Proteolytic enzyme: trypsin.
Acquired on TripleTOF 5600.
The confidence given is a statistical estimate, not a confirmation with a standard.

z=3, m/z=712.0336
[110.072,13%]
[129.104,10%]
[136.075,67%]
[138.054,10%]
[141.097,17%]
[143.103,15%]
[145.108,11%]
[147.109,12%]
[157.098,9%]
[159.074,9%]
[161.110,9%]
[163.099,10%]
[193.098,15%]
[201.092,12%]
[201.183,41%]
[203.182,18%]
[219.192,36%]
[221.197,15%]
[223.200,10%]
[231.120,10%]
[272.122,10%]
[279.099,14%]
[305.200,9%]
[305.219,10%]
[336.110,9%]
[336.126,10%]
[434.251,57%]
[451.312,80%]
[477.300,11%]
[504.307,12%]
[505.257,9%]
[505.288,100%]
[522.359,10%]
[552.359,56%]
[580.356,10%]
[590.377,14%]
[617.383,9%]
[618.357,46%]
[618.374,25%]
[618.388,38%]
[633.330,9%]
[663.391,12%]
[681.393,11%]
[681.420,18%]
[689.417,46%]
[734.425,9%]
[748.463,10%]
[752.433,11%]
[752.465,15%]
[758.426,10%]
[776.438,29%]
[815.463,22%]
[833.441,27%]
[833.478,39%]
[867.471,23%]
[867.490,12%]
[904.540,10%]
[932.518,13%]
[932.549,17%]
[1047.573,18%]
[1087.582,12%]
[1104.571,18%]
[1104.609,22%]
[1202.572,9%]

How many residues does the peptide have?
It has 15 residues.

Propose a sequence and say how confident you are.
[iTRAQ8plex]-EAIASGVDGYDAETK[iTRAQ8plex] 0.99

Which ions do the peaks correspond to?
451.312 → y1
552.359 → y2
681.420 → y3
752.433 → y4
867.471 → y5
1202.572 → y8
434.251 → b1
505.288 → b2
618.374 → b3
689.417 → b4
776.438 → b5
833.478 → b6
932.549 → b7
1047.573 → b8
1104.571 → b9
663.391 → y3-H2O
734.425 → y4-H2O
758.426 → b5-H2O
815.463 → b6-H2O
477.300 → a2
590.377 → a3
159.074 → internal-AS
272.122 → internal-GVD
136.075 → Y immonium

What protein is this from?
Protein TIC110 (Ahy_B07g087254, A0A444YBN6), residues 625 to 639 (other genes whose proteins hold it: 1).

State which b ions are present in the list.
b1, b2, b3, b4, b5, b6, b7, b8 and b9.

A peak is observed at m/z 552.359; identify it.
That's y2 at m/z 552.359, in other words the last 2 residues (TK), charge 1+.

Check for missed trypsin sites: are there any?
Missed cleavages: none.